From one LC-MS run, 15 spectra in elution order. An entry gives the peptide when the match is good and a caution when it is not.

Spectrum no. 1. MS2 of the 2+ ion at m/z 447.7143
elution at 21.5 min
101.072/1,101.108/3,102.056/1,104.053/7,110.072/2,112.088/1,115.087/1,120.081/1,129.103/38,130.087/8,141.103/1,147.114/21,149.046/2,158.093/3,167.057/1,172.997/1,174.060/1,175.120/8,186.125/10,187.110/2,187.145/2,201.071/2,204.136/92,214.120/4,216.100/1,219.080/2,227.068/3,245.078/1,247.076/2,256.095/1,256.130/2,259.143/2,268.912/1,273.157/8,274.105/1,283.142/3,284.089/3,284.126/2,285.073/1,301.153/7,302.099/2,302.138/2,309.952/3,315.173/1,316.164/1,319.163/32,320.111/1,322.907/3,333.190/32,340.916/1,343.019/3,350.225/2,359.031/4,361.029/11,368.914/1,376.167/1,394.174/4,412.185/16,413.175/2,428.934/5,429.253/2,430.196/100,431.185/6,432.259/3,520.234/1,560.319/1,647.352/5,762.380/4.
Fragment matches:
101.072,immonium Q
104.053,immonium M
112.088,immonium R-NH3
158.093,y1-NH3
175.120,y1
219.080,a2
247.076,b2
316.164,y3-NH3
333.190,y3
432.259,y4
560.319,y5
647.352,y6
762.380,y7
Candidate peptides:
1) MDSQVASR with an M+1 precursor	strong
Molecular formula: C34H60N12O14S
Monoisotopic mass: 892.4073 Da

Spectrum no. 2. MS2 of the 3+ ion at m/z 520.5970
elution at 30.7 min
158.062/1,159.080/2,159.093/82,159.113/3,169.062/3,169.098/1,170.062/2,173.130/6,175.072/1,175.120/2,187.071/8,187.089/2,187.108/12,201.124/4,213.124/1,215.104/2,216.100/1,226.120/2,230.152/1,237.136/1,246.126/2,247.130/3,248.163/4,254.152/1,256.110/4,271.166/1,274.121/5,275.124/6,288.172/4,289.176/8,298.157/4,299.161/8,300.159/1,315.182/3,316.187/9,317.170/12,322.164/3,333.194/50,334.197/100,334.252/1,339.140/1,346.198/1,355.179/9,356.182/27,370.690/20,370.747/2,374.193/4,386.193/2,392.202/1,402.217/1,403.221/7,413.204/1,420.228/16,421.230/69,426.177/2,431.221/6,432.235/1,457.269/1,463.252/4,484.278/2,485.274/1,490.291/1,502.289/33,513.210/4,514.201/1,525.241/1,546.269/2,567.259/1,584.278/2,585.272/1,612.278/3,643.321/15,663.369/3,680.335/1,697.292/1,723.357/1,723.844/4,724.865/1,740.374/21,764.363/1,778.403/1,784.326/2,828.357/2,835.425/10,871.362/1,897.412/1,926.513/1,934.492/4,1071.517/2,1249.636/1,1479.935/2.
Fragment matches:
173.130,a2
201.124,b2
230.152,y2-H2O
248.163,y2
463.252,y4
584.278,b12-NH3 2+
663.369,y6
680.335,y13 2+
723.844,y14 2+
764.363,b8-H2O
778.403,y7
835.425,y8
897.412,b9
934.492,y9
Candidate peptides:
1) ISSSNHVGN[+0.9840]SISQTK	strong
Molecular formula: C63H106N20O26
Monoisotopic mass: 1558.7587 Da

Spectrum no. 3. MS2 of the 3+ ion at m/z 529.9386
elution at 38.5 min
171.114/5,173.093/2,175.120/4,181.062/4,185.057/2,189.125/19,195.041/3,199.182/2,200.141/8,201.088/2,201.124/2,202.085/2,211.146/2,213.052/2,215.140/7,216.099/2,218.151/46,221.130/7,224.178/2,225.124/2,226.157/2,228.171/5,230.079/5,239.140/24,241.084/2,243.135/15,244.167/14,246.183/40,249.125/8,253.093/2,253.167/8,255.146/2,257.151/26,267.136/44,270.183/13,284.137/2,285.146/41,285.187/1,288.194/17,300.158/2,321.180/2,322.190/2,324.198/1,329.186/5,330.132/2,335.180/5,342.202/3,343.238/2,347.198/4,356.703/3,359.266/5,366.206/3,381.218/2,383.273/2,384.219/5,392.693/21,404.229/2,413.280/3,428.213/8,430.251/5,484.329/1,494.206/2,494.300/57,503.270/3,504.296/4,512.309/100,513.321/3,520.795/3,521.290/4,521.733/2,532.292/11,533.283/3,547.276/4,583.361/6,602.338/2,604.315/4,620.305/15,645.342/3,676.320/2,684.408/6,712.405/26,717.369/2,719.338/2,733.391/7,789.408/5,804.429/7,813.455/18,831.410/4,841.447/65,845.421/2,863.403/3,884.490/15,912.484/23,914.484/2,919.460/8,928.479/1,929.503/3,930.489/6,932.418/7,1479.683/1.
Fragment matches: -
Candidate peptides: not identified

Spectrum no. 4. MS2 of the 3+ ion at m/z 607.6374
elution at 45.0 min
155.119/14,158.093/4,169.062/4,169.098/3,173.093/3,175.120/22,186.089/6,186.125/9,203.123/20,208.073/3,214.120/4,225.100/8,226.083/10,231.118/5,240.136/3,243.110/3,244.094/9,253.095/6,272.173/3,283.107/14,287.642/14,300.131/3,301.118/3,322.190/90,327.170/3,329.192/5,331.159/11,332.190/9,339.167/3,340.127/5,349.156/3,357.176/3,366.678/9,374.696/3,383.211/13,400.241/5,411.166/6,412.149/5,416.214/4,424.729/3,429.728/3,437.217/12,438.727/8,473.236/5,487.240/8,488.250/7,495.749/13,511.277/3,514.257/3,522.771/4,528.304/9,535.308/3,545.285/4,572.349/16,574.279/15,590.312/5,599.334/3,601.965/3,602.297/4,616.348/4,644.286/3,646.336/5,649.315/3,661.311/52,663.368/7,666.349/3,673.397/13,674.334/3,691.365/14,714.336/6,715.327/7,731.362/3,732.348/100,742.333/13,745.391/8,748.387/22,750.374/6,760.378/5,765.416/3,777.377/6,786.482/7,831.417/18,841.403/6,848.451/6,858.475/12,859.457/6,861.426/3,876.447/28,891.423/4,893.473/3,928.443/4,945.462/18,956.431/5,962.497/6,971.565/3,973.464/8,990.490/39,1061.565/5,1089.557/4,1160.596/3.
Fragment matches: -
Candidate peptides: unknown

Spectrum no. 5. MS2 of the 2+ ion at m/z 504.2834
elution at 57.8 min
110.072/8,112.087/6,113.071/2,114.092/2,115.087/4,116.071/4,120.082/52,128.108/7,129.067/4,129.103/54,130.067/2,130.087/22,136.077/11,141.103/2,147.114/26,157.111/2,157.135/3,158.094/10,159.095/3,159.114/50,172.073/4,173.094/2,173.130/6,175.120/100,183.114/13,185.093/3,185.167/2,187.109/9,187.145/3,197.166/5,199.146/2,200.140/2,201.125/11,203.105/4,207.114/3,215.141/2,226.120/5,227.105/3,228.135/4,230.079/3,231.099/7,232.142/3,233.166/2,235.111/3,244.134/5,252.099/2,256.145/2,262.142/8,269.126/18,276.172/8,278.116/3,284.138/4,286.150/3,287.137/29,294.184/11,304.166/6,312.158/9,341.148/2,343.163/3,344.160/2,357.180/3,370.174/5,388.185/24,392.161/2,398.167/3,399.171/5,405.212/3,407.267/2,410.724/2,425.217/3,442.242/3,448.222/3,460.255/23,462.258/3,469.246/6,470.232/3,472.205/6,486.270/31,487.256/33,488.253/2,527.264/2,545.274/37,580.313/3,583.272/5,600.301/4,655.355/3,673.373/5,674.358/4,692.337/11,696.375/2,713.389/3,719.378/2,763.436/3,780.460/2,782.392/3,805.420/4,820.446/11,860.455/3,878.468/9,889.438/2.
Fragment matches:
120.082,immonium F
129.103,y1-H2O
130.087,y1-NH3
147.114,y1
226.120,b2-H2O
227.105,b2-NH3
244.134,b2
276.172,y2-H2O
294.184,y2
341.148,b3-NH3
407.267,y3
583.272,b5-NH3
600.301,b5
713.389,b6
763.436,y6
860.455,b7
878.468,y7
Candidate peptides:
1) KDNLEIFK with an M+1 precursor	moderate

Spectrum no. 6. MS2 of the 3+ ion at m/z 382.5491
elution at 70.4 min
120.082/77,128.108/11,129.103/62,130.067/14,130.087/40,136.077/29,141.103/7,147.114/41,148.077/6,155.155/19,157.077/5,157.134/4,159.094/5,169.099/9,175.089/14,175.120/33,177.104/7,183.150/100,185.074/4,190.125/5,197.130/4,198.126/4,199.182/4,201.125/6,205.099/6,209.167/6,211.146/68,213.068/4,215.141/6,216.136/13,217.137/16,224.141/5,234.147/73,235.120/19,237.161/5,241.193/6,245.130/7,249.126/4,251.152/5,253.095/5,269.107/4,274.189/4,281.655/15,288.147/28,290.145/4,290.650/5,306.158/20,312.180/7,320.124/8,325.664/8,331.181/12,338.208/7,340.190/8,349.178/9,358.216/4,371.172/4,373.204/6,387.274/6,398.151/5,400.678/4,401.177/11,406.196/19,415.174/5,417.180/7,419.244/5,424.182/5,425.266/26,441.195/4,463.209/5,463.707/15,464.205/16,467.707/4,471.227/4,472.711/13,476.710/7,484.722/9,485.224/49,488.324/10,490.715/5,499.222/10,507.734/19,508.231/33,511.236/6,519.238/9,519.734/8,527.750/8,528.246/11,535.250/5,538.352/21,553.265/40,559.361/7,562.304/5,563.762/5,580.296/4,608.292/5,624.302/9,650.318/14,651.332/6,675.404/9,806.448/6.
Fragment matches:
148.077,y2-NH3 2+
175.120,y1
183.150,a2
211.146,b2
312.180,y2
338.208,y5 2+
340.190,b3
398.151,internal-EMH
425.266,y3
471.227,b4
511.236,internal-LEMH
538.352,y4
580.296,a5
608.292,b5
675.404,y5
806.448,y6
Candidate peptides:
1) PLEMHIIHR	very strong
Molecular formula: C51H84N16O12S
Monoisotopic mass: 1144.6175 Da

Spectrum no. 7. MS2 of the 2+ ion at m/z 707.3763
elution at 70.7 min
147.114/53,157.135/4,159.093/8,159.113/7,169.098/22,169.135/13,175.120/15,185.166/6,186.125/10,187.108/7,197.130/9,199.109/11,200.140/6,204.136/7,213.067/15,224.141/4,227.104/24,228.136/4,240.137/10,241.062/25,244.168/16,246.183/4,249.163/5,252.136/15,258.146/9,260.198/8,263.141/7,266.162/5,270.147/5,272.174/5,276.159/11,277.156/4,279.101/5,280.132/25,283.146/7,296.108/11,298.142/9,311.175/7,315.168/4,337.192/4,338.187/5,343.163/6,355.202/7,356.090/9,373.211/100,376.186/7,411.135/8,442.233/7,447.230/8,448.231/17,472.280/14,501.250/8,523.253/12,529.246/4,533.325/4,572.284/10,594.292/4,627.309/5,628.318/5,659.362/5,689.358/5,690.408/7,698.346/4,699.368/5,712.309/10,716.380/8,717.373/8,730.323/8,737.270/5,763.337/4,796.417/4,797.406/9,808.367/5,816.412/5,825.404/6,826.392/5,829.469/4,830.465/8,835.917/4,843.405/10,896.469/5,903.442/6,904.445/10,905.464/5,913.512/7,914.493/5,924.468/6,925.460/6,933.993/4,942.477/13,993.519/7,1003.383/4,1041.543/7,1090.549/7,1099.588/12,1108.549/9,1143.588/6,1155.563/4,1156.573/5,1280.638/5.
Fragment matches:
147.114,y1
159.093,immonium W
258.146,y2-H2O
276.159,y2
298.142,b2-NH3
315.168,b2
343.163,internal-NDL
355.202,y3-H2O
373.211,y3
442.233,internal-NDLV
472.280,y4
501.250,b3
529.246,internal-WNDL
712.309,b5-H2O
730.323,b5
825.404,b6-H2O
843.405,b6
913.512,y8
924.468,b7-H2O
942.477,b7
1041.543,b8
1099.588,y9
Candidate peptides:
1) EK[+57.0215]WNDLVVPEK	weak
2) [+57.0215]-EKWNDLVVPEK	very weak
The fragments leave the site open.

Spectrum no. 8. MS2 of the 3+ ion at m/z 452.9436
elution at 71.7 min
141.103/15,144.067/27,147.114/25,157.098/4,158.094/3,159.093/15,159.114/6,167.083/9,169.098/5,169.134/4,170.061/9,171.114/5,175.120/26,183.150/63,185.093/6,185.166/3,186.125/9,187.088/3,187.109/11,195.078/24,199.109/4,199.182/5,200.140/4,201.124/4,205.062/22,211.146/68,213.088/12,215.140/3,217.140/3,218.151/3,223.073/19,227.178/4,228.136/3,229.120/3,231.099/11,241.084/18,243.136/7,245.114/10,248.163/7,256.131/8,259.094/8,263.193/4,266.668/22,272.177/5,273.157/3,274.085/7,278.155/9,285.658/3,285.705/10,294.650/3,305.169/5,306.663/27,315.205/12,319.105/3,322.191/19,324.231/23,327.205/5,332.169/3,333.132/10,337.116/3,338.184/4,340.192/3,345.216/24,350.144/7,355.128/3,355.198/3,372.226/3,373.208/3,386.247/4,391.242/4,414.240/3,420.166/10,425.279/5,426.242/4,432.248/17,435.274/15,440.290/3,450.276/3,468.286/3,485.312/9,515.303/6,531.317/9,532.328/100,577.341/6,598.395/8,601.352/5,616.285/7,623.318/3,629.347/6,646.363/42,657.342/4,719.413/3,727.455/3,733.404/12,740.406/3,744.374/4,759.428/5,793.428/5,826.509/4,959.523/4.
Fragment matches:
147.114,y1
159.114,a2
169.098,b2-H2O
187.109,b2
248.163,y2
327.205,y3-H2O
345.216,y3
355.198,b3-NH3
372.226,b3
414.240,y4-H2O
432.248,y4
468.286,b4-NH3
485.312,b4
531.317,y5
598.395,b5
759.428,y7
826.509,b7
Candidate peptides:
1) VSK[+57.0215]LLLDVSPTK	very weak

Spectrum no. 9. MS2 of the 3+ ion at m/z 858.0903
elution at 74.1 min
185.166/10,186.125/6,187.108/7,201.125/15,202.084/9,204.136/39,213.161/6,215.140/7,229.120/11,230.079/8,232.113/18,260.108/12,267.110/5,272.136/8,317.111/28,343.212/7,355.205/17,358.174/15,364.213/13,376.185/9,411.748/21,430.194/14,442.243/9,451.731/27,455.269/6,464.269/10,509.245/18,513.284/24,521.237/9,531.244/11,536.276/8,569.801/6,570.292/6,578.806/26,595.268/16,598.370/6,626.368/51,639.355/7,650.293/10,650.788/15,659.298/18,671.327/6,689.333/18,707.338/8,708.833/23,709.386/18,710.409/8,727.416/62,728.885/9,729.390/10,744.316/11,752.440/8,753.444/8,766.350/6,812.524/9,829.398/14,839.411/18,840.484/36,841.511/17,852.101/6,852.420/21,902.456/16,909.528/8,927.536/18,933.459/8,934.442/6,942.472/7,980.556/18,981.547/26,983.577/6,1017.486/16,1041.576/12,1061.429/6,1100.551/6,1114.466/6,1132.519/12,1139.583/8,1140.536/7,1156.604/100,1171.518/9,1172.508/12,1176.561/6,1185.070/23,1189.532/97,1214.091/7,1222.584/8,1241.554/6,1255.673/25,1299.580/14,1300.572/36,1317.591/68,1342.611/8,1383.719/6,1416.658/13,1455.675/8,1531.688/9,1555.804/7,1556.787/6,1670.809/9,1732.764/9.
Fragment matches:
186.125,y2-H2O
187.108,y2-NH3
201.125,internal-LS
202.084,internal-SN
204.136,y2
215.140,internal-LT
230.079,internal-ND
272.136,b2
317.111,internal-SND
355.205,b7-H2O 2+
358.174,y4
364.213,b7 2+
411.748,b8-H2O 2+
430.194,internal-LSND
442.243,b4
451.731,y9 2+
455.269,b9-H2O 2+
464.269,b9 2+
509.245,y10 2+
513.284,b5
521.237,y5
569.801,b11-H2O 2+
570.292,b11-NH3 2+
578.806,b11 2+
595.268,y12 2+
598.370,a6
626.368,b6
650.293,y13-H2O 2+
650.788,y13-NH3 2+
659.298,y13 2+
671.327,y7-H2O
689.333,y7
708.833,y14 2+
727.416,b7
766.350,y15 2+
852.420,precursor-NH3 3+
902.456,y9
909.528,b9-H2O
927.536,b9
933.459,b18-H2O 2+
942.472,b18 2+
1017.486,y10
1041.576,b10
1132.519,y11
1139.583,b11-NH3
1156.604,b11
1171.518,y12-H2O
1172.508,y12-NH3
1176.561,b23-NH3 2+
1185.070,b23 2+
1189.532,y12
1255.673,b12
1299.580,y13-H2O
1300.572,y13-NH3
1317.591,y13
1383.719,b13
1416.658,y14
1531.688,y15
1670.809,b16
1732.764,y17
Candidate peptides:
1) RDGLALTLSNDVQGDDGRPAYGD[-18.0106]GK	moderate

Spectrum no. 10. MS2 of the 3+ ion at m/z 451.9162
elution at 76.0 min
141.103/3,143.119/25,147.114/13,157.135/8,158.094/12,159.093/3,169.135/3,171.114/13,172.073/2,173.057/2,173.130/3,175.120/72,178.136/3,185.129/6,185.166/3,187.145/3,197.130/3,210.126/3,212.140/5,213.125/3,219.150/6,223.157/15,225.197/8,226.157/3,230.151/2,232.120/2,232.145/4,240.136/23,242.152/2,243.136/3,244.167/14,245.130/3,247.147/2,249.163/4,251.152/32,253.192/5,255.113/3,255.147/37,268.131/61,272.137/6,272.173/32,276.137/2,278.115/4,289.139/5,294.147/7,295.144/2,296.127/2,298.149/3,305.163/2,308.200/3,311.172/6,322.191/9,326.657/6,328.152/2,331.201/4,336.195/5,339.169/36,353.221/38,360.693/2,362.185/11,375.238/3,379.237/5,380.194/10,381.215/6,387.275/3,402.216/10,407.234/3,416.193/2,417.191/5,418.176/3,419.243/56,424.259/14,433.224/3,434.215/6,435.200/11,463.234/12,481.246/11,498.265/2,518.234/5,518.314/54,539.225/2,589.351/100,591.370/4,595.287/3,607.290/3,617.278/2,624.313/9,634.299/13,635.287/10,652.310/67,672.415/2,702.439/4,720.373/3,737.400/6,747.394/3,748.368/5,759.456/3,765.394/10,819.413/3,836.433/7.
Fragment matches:
143.119,internal-GL-CO
157.135,internal-LA-CO
158.094,y1-NH3
171.114,internal-GL
172.073,internal-NG
175.120,y1
185.129,internal-LA
210.126,y3 2+
219.150,internal-VF-CO
223.157,a2
232.120,b4-H2O 2+
242.152,internal-GLA
243.136,internal-LE
245.130,internal-FP
247.147,internal-VF
251.152,b2
255.147,y2-NH3
272.173,y2
289.139,b5-H2O 2+
298.149,b5 2+
326.657,b6 2+
362.185,b3-H2O
380.194,b3
402.216,y3-NH3
419.243,y3
463.234,b4-H2O
481.246,b4
518.314,y4
589.351,y5
595.287,b5
624.313,a6
634.299,b6-H2O
635.287,b6-NH3
652.310,b6
702.439,y6
737.400,a7
747.394,b7-H2O
748.368,b7-NH3
759.456,y7
765.394,b7
819.413,b8-NH3
836.433,b8
Candidate peptides:
1) HLETNGLAVFPR	very strong
Molecular formula: C61H96N18O17
Monoisotopic mass: 1352.7201 Da

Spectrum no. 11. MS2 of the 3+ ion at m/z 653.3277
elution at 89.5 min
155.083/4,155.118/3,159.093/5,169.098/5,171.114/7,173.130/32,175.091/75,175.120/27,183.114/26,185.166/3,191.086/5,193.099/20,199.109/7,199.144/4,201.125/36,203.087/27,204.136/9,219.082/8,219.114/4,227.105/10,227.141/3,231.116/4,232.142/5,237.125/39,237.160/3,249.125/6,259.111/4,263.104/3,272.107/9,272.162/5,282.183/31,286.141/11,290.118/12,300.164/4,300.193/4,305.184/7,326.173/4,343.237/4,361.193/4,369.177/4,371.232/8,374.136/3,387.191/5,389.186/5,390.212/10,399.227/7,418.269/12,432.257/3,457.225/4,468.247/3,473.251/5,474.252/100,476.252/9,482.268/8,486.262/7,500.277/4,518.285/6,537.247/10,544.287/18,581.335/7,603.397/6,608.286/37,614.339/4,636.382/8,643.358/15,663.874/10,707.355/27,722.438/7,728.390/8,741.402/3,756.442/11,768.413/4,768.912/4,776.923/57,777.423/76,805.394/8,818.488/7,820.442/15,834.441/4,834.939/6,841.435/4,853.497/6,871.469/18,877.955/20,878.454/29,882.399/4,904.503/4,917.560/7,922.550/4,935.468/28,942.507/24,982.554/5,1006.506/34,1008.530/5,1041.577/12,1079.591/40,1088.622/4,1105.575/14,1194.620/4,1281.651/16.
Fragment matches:
175.091,a2
175.120,y1
203.087,b2
272.107,b3-H2O
286.141,y5-H2O 2+
290.118,b3
326.173,internal-PEV
457.225,y4-NH3
474.252,y4
614.339,y10 2+
663.874,y11 2+
728.390,y12 2+
768.413,y13-NH3 2+
768.912,y13-NH3 2+ M+1
776.923,y13 2+
777.423,y13 2+ M+1
834.441,y14 2+
834.939,y14 2+ M+1
841.435,y7-NH3
877.955,y15 2+
878.454,y15 2+ M+1
Candidate peptides:
1) AMSDPEVQQILRDPAMR with an M+1 precursor	very strong
Molecular formula: C81H137N25O27S2
Monoisotopic mass: 1955.9557 Da

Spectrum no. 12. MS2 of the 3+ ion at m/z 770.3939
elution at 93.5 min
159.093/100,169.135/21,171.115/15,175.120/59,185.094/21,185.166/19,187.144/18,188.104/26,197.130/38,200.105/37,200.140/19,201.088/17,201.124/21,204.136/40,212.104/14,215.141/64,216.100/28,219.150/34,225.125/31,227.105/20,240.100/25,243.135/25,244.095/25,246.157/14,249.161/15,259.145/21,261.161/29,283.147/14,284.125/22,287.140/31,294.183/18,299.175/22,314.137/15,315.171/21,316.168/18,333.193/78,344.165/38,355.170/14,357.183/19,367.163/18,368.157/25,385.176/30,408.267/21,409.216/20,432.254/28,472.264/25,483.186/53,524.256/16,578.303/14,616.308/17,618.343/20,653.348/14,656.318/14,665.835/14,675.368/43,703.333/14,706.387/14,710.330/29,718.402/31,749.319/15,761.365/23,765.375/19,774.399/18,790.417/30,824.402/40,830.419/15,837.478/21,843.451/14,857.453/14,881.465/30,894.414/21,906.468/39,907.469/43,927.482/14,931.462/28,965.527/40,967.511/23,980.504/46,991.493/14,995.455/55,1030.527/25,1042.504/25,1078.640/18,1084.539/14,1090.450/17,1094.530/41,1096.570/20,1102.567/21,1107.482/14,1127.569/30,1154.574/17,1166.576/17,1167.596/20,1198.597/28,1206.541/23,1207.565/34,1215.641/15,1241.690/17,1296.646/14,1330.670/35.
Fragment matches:
159.093,immonium W
204.136,y2
219.150,a2
315.171,y3-H2O
432.254,y4
718.402,b6
765.375,y6
894.414,y7
931.462,y8-CH4SO
980.504,b17-NH3 2+
995.455,y8
1030.527,y9-CH4SO
1084.539,b10-H2O
1094.530,y9
1102.567,b10
1215.641,b11
Candidate peptides:
1) FVKPVM[+15.9949]PGETLVTEM[+15.9949]WVEGK	very weak
2) FVKPVM[+15.9949]PGETLVTEMW[+15.9949]VEGK	very weak
The fragments leave the site open.

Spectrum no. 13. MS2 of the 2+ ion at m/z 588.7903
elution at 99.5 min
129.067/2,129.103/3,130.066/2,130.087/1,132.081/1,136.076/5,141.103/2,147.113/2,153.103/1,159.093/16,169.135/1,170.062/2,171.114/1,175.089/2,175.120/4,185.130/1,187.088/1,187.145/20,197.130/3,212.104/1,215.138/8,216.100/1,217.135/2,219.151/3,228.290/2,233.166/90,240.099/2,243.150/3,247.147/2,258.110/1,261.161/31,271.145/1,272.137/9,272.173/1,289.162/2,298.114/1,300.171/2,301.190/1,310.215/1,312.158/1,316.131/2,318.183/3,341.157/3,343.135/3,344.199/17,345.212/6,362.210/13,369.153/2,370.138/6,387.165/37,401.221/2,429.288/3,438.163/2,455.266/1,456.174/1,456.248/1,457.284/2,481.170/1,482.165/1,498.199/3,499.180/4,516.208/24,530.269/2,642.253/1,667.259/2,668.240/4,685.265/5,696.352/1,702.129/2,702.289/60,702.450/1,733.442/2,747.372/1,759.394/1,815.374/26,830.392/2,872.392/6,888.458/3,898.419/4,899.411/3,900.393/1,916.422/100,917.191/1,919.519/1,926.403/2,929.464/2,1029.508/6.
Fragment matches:
159.093,immonium W
175.120,y1
233.166,a2
243.150,b2-H2O
261.161,b2
272.137,y2
300.171,internal-LW
316.131,internal-WE
343.135,y5-NH3 2+
344.199,b3-H2O
362.210,b3
369.153,y3-H2O
370.138,y3-NH3
387.165,y3
401.221,internal-TLW
457.284,b4-H2O
498.199,y4-H2O
499.180,y4-NH3
516.208,y4
685.265,y5-NH3
702.289,y5
815.374,y6
898.419,y7-H2O
916.422,y7
1029.508,y8
Candidate peptides:
1) FITLWEDN[-17.0265]R	moderate

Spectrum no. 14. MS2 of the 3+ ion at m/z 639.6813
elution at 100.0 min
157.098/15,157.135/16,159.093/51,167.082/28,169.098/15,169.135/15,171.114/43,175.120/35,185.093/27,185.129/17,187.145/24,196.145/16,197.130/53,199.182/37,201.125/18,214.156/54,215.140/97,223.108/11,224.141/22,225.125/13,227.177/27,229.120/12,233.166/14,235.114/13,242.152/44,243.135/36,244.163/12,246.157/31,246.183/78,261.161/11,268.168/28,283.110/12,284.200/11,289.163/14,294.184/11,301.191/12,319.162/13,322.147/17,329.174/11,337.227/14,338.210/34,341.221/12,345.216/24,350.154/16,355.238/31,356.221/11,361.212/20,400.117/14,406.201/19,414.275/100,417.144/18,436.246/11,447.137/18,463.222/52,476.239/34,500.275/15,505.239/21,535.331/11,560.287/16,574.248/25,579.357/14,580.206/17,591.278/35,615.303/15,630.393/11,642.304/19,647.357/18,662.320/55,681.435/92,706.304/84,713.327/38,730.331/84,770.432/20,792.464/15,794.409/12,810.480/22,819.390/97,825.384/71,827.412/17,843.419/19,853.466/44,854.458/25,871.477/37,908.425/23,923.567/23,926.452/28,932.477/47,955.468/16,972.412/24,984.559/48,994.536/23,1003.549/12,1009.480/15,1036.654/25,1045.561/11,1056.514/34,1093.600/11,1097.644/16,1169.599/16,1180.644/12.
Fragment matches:
223.108,y5-H2O 2+
319.162,y3
329.174,b6 2+
406.201,y4
436.246,b8 2+
463.222,y5
560.287,b5
574.248,y6-NH3
591.278,y6
706.304,y7
770.432,b7
819.390,y8
853.466,b8-H2O
871.477,b8
932.477,y9
984.559,b9
1045.561,y10
1097.644,b10
Candidate peptides:
1) KYNGPPLTLLLDQGSGDK with an M+1 precursor	very strong
Molecular formula: C85H138N22O28
Monoisotopic mass: 1915.0051 Da

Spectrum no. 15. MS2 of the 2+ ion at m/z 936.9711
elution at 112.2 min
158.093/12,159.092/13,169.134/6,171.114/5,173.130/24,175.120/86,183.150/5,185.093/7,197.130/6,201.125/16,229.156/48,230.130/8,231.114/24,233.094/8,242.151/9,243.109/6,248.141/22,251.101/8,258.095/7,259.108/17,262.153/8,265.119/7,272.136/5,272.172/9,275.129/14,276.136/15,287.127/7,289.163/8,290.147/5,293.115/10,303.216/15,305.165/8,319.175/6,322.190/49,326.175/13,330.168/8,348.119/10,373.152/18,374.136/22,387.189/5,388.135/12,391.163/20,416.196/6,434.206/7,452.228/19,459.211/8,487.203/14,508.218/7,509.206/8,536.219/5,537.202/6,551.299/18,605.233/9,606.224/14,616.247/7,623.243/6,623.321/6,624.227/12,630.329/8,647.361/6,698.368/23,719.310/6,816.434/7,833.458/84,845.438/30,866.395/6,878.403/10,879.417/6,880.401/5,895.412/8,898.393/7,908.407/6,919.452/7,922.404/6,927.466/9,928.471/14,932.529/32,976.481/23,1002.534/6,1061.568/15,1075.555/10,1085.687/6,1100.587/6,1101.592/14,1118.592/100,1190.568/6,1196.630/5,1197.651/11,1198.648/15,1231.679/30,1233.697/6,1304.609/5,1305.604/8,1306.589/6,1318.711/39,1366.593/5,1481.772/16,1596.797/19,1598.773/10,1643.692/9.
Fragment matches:
158.093,y1-NH3
169.134,internal-VP-CO
171.114,internal-IG
173.130,internal-SI-CO
175.120,y1
197.130,internal-VP
201.125,internal-SI
248.141,a2
259.108,b2-NH3
272.136,y2-H2O
276.136,b2
290.147,y2
326.175,internal-EVP
373.152,b3-H2O
374.136,b3-NH3
387.189,internal-SIGE
391.163,b3
536.219,b4-H2O
537.202,b4-NH3
623.321,y5
816.434,y7-NH3
833.458,y7
922.404,b8-H2O
927.466,precursor-H2O 2+
932.529,y8
1061.568,y9
1100.587,y10-H2O
1101.592,y10-H2O M+1
1118.592,y10
1231.679,y11
1318.711,y12
1481.772,y13
1596.797,y14
Candidate peptides:
1) QFDYSIGEVPISFVDR with an M+1 precursor	very strong
Molecular formula: C86H126N20O27
Monoisotopic mass: 1870.9101 Da

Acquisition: Taxon: Bombyx mori. For digestion, trypsin was used. Spectra were recorded on Orbitrap Exploris 480 using HCD fragmentation.